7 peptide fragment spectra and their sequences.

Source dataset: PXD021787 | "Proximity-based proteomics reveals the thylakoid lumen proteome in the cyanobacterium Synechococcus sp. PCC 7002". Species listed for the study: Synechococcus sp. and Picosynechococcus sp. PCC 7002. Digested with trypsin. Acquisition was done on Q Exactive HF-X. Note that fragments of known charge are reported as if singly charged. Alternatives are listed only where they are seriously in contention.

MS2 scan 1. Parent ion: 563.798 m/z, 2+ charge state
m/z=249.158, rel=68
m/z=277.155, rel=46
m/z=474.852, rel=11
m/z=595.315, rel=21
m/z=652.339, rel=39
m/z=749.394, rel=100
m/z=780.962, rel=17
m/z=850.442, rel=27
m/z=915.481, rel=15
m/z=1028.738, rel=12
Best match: YLTPGGYSLR (prob. 0.90)
Modified residues: none | Calculated monoisotopic mass: 1125.5819 Da | From protein: Phycobiliprotein ApcE (apcE, O68973) | Location: 650-659 | Order taken from the database: Y1-L2, G6-R10
Ions assigned:
m/z=249.158, rel=68, annotation=a2+
m/z=277.155, rel=46, annotation=b2+
m/z=474.852, rel=11, annotation=none
m/z=595.315, rel=21, annotation=y5+
m/z=652.339, rel=39, annotation=y6+
m/z=749.394, rel=100, annotation=y7+
m/z=780.962, rel=17, annotation=none
m/z=850.442, rel=27, annotation=y8+
m/z=915.481, rel=15, annotation=none
m/z=1028.738, rel=12, annotation=none

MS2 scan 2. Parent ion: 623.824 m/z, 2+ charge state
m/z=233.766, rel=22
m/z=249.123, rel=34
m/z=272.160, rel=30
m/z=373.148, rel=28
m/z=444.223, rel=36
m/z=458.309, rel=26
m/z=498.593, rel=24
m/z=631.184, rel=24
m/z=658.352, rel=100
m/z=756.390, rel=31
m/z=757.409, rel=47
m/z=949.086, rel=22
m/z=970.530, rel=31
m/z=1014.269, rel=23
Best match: EFGGVVPEVASR (prob. 0.90)
Modified residues: none | Calculated monoisotopic mass: 1245.6354 Da | From protein: tRNA N6-adenosine threonylcarbamoyltransferase (tsaD, B1XJF0) | Location: 38-49 | Order taken from the database: E1-F2, G3-V5, P7-R12
Ions assigned:
m/z=233.766, rel=22, annotation=none
m/z=249.123, rel=34, annotation=a2+
m/z=272.160, rel=30, annotation=none
m/z=373.148, rel=28, annotation=b4-H2O+
m/z=444.223, rel=36, annotation=none
m/z=458.309, rel=26, annotation=none
m/z=498.593, rel=24, annotation=none
m/z=631.184, rel=24, annotation=none
m/z=658.352, rel=100, annotation=y6+
m/z=756.390, rel=31, annotation=none
m/z=757.409, rel=47, annotation=y7+
m/z=949.086, rel=22, annotation=none
m/z=970.530, rel=31, annotation=y10+
m/z=1014.269, rel=23, annotation=none

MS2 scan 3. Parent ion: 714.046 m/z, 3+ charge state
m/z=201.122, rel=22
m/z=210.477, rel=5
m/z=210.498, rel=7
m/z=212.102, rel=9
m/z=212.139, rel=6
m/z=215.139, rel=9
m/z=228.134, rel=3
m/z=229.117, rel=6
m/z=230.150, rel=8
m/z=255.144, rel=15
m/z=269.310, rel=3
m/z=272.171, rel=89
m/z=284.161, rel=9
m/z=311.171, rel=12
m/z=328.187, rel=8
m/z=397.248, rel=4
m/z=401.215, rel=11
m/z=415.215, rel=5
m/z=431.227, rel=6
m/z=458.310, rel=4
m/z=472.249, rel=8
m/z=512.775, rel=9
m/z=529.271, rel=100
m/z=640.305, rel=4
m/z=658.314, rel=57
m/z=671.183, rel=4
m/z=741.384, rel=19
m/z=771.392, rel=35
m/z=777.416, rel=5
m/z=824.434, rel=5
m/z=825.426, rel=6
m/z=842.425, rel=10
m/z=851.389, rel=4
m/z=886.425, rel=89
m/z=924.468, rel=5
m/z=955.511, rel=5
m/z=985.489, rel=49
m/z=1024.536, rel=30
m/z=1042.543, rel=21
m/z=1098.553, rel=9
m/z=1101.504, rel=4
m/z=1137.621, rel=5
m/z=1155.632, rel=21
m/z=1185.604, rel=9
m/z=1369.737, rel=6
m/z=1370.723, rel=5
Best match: TKSNPNVTLSLVDLEGAEPR (prob. 0.99)
Modified residues: none | Calculated monoisotopic mass: 2139.1172 Da | From protein: Photosystem II extrinsic protein V (psbV, Q55210) | Location: 79-98 | Order taken from the database: T1-K2, S3-N4, P5-V7, P19-R20
Ions assigned:
m/z=201.122, rel=22, annotation=internal VT
m/z=210.477, rel=5, annotation=none
m/z=210.498, rel=7, annotation=none
m/z=212.102, rel=9, annotation=internal NP
m/z=212.139, rel=6, annotation=b2-H2O+
m/z=215.139, rel=9, annotation=internal TL
m/z=228.134, rel=3, annotation=none
m/z=229.117, rel=6, annotation=internal DL
m/z=230.150, rel=8, annotation=b2+
m/z=255.144, rel=15, annotation=y2-NH3+
m/z=269.310, rel=3, annotation=none
m/z=272.171, rel=89, annotation=y2+
m/z=284.161, rel=9, annotation=none
m/z=311.171, rel=12, annotation=internal PNV
m/z=328.187, rel=8, annotation=internal LVD
m/z=397.248, rel=4, annotation=none
m/z=401.215, rel=11, annotation=y3+
m/z=415.215, rel=5, annotation=internal SLVD
m/z=431.227, rel=6, annotation=b4+
m/z=458.310, rel=4, annotation=none
m/z=472.249, rel=8, annotation=y4+
m/z=512.775, rel=9, annotation=b10-H2O++
m/z=529.271, rel=100, annotation=y5+
m/z=640.305, rel=4, annotation=y6-H2O+
m/z=658.314, rel=57, annotation=y6+
m/z=671.183, rel=4, annotation=none
m/z=741.384, rel=19, annotation=b7+
m/z=771.392, rel=35, annotation=y7+
m/z=777.416, rel=5, annotation=none
m/z=824.434, rel=5, annotation=b8-H2O+
m/z=825.426, rel=6, annotation=none
m/z=842.425, rel=10, annotation=b8+
m/z=851.389, rel=4, annotation=none
m/z=886.425, rel=89, annotation=y8+
m/z=924.468, rel=5, annotation=none
m/z=955.511, rel=5, annotation=b9+
m/z=985.489, rel=49, annotation=y9+
m/z=1024.536, rel=30, annotation=b10-H2O+
m/z=1042.543, rel=21, annotation=b10+
m/z=1098.553, rel=9, annotation=none
m/z=1101.504, rel=4, annotation=none
m/z=1137.621, rel=5, annotation=b11-H2O+
m/z=1155.632, rel=21, annotation=b11+
m/z=1185.604, rel=9, annotation=y11+
m/z=1369.737, rel=6, annotation=b13+
m/z=1370.723, rel=5, annotation=none

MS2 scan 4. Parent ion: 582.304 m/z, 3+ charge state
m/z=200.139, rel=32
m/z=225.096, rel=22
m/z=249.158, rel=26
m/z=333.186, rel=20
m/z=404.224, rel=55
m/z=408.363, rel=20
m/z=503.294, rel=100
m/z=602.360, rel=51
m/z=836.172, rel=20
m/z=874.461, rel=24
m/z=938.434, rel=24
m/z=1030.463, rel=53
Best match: IYSGHAANTDIVVASAR (prob. 0.90)
Modified residues: none | Calculated monoisotopic mass: 1743.8904 Da | From protein: 2-isopropylmalate synthase (leuA, B1XLQ9) | Location: 491-507 | Order taken from the database: I1-D10, S15-R17
Ions assigned:
m/z=200.139, rel=32, annotation=none
m/z=225.096, rel=22, annotation=none
m/z=249.158, rel=26, annotation=a2+
m/z=333.186, rel=20, annotation=y3+
m/z=404.224, rel=55, annotation=y4+
m/z=408.363, rel=20, annotation=none
m/z=503.294, rel=100, annotation=y5+
m/z=602.360, rel=51, annotation=y6+
m/z=836.172, rel=20, annotation=none
m/z=874.461, rel=24, annotation=none
m/z=938.434, rel=24, annotation=none
m/z=1030.463, rel=53, annotation=b10+

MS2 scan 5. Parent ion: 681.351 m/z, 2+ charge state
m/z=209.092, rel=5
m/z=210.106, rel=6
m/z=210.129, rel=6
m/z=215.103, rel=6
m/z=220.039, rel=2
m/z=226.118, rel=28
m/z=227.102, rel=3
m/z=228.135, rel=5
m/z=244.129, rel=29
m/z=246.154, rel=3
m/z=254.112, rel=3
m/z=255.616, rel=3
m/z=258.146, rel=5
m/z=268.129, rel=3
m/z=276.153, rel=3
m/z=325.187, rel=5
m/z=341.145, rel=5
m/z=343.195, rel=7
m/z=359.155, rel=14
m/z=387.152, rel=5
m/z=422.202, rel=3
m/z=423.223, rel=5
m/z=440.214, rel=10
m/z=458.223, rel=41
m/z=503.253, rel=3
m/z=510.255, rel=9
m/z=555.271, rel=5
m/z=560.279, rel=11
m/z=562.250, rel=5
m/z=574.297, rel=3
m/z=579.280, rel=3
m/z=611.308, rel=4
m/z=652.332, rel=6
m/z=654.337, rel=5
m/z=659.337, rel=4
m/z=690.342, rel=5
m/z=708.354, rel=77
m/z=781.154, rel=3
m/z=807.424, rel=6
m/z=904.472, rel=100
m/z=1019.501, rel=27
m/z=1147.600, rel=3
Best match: VDKDPVPTSFEK (prob. 0.99)
Modified residues: none | Calculated monoisotopic mass: 1360.6874 Da | From protein: Photosystem I P700 chlorophyll a apoprotein A1 (psaA, P17154) | Location: 5-16 | Order taken from the database: V1-D2, E11-K12
Ions assigned:
m/z=209.092, rel=5, annotation=none
m/z=210.106, rel=6, annotation=none
m/z=210.129, rel=6, annotation=none
m/z=215.103, rel=6, annotation=b2+
m/z=220.039, rel=2, annotation=none
m/z=226.118, rel=28, annotation=none
m/z=227.102, rel=3, annotation=none
m/z=228.135, rel=5, annotation=none
m/z=244.129, rel=29, annotation=internal DK
m/z=246.154, rel=3, annotation=none
m/z=254.112, rel=3, annotation=none
m/z=255.616, rel=3, annotation=none
m/z=258.146, rel=5, annotation=y2-H2O+
m/z=268.129, rel=3, annotation=none
m/z=276.153, rel=3, annotation=y2+
m/z=325.187, rel=5, annotation=b3-H2O+
m/z=341.145, rel=5, annotation=none
m/z=343.195, rel=7, annotation=b3+
m/z=359.155, rel=14, annotation=internal DKD
m/z=387.152, rel=5, annotation=none
m/z=422.202, rel=3, annotation=none
m/z=423.223, rel=5, annotation=y3+
m/z=440.214, rel=10, annotation=b4-H2O+
m/z=458.223, rel=41, annotation=b4+
m/z=503.253, rel=3, annotation=none
m/z=510.255, rel=9, annotation=y4+
m/z=555.271, rel=5, annotation=b5+
m/z=560.279, rel=11, annotation=none
m/z=562.250, rel=5, annotation=internal PTSFE
m/z=574.297, rel=3, annotation=y10++
m/z=579.280, rel=3, annotation=none
m/z=611.308, rel=4, annotation=y5+
m/z=652.332, rel=6, annotation=none
m/z=654.337, rel=5, annotation=b6+
m/z=659.337, rel=4, annotation=none
m/z=690.342, rel=5, annotation=y6-H2O+
m/z=708.354, rel=77, annotation=y6+
m/z=781.154, rel=3, annotation=none
m/z=807.424, rel=6, annotation=y7+
m/z=904.472, rel=100, annotation=y8+
m/z=1019.501, rel=27, annotation=y9+
m/z=1147.600, rel=3, annotation=y10+

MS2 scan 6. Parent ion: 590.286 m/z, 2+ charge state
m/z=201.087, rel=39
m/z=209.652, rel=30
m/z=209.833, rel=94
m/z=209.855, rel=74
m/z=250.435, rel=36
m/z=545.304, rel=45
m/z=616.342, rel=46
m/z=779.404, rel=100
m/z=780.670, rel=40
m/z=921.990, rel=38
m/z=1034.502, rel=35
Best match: EAAEYAQELR (prob. 0.90)
Modified residues: none | Calculated monoisotopic mass: 1178.5568 Da | Order taken from the database: E1-A2, A3-E4, Q7-R10
Ions assigned:
m/z=201.087, rel=39, annotation=b2+
m/z=209.652, rel=30, annotation=none
m/z=209.833, rel=94, annotation=none
m/z=209.855, rel=74, annotation=none
m/z=250.435, rel=36, annotation=none
m/z=545.304, rel=45, annotation=y4+
m/z=616.342, rel=46, annotation=y5+
m/z=779.404, rel=100, annotation=y6+
m/z=780.670, rel=40, annotation=none
m/z=921.990, rel=38, annotation=none
m/z=1034.502, rel=35, annotation=none

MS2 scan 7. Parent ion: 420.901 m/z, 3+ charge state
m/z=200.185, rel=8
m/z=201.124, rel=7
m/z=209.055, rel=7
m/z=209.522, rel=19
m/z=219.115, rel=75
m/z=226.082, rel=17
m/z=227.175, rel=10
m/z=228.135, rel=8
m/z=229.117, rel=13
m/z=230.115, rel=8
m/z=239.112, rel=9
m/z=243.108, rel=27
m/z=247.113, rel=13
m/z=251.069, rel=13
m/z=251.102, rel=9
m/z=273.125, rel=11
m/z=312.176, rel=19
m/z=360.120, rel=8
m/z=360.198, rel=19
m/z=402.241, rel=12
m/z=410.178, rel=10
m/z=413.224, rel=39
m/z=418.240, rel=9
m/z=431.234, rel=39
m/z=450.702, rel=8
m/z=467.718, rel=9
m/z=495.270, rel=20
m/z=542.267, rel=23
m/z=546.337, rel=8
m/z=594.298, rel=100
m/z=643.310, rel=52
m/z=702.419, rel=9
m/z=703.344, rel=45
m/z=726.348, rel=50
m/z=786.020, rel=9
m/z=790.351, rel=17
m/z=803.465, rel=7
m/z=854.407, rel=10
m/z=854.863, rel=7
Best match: GTLDATGVKDRK (prob. 0.90)
Modified residues: none | Calculated monoisotopic mass: 1259.6834 Da | From protein: Small ribosomal subunit protein uS12 (rpsL, B1XI66) | Location: 100-111 | Order taken from the database: G1-L3, D4-A5, G7-V8, D10-K12
Ions assigned:
m/z=200.185, rel=8, annotation=none
m/z=201.124, rel=7, annotation=none
m/z=209.055, rel=7, annotation=none
m/z=209.522, rel=19, annotation=none
m/z=219.115, rel=75, annotation=none
m/z=226.082, rel=17, annotation=none
m/z=227.175, rel=10, annotation=none
m/z=228.135, rel=8, annotation=none
m/z=229.117, rel=13, annotation=none
m/z=230.115, rel=8, annotation=none
m/z=239.112, rel=9, annotation=none
m/z=243.108, rel=27, annotation=none
m/z=247.113, rel=13, annotation=none
m/z=251.069, rel=13, annotation=none
m/z=251.102, rel=9, annotation=none
m/z=273.125, rel=11, annotation=none
m/z=312.176, rel=19, annotation=none
m/z=360.120, rel=8, annotation=none
m/z=360.198, rel=19, annotation=none
m/z=402.241, rel=12, annotation=y7++
m/z=410.178, rel=10, annotation=none
m/z=413.224, rel=39, annotation=b9-H2O++
m/z=418.240, rel=9, annotation=y3+
m/z=431.234, rel=39, annotation=none
m/z=450.702, rel=8, annotation=none
m/z=467.718, rel=9, annotation=none
m/z=495.270, rel=20, annotation=y9++
m/z=542.267, rel=23, annotation=none
m/z=546.337, rel=8, annotation=y4+
m/z=594.298, rel=100, annotation=none
m/z=643.310, rel=52, annotation=none
m/z=702.419, rel=9, annotation=y6+
m/z=703.344, rel=45, annotation=none
m/z=726.348, rel=50, annotation=none
m/z=786.020, rel=9, annotation=none
m/z=790.351, rel=17, annotation=none
m/z=803.465, rel=7, annotation=y7+
m/z=854.407, rel=10, annotation=none
m/z=854.863, rel=7, annotation=none